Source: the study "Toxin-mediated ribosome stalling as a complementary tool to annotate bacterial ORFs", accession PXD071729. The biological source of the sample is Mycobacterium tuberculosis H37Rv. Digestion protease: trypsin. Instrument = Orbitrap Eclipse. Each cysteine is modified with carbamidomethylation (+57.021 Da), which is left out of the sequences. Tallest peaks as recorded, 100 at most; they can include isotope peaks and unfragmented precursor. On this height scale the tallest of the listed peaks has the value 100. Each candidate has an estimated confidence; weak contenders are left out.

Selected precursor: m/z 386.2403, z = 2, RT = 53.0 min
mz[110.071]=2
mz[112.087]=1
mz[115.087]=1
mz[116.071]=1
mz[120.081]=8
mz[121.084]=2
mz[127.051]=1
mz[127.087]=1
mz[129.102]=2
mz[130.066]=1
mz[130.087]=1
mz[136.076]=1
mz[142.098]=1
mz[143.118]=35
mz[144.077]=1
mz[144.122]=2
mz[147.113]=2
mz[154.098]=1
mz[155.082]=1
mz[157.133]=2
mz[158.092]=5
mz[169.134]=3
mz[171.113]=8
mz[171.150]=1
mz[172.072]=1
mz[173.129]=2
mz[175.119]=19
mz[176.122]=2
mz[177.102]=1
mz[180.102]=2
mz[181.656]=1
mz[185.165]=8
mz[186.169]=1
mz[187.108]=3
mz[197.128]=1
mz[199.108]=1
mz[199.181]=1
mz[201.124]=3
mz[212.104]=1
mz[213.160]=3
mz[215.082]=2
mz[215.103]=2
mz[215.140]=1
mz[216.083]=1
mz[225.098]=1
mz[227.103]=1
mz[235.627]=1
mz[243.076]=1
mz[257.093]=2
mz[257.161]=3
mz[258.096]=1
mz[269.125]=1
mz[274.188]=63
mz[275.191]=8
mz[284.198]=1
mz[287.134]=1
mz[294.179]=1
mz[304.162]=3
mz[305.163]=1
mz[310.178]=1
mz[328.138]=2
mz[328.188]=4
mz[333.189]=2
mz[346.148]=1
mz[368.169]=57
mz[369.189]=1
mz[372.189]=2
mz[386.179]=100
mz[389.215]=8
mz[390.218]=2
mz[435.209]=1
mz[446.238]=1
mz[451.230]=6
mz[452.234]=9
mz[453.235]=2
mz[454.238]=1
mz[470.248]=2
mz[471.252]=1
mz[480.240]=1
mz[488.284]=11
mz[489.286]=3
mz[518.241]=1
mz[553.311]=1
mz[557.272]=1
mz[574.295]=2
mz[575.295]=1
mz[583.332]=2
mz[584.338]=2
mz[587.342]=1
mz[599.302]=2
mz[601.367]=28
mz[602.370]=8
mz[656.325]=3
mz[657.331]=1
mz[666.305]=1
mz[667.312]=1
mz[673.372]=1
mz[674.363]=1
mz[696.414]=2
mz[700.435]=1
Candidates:
1. AVLVDVR | very strong
Chemical formula: C34H62N10O10
Theoretical neutral mass: 770.4650 Da
Precursor mass error: +1.3 ppm
Share of listed intensity explained: 45%
Bonds covered: 6 of 6
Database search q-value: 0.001
Protein match: Conserved protein (Rv0390, P95198)
Neutral mass: 770.466 Da
Order not fixed by the main ion series: none
Assignments: 274.19 [y2] | 143.12 [a2] | 601.37 [y5] | 175.12 [y1] | 488.28 [y4] | 389.22 [y3] | 171.11 [b2] | 602.37 [y5 isotope] | 185.17 [internal VL-28] | 275.19 [y2 isotope] | 158.09 [y1-17] | 328.19 [internal LVD] | 257.16 [y2-17] | 187.11 [internal VD-28] | 489.29 [y4 isotope] | 213.16 [internal VL] | 372.19 [y3-17] | 176.12 [y1 isotope] | 390.22 [y3 isotope] | 144.12 [a2 isotope] | 215.10 [internal VD] | 700.44 [y6] | 284.20 [b3] | 112.09 [imm R-17] | 186.17 [internal VL-28 isotope]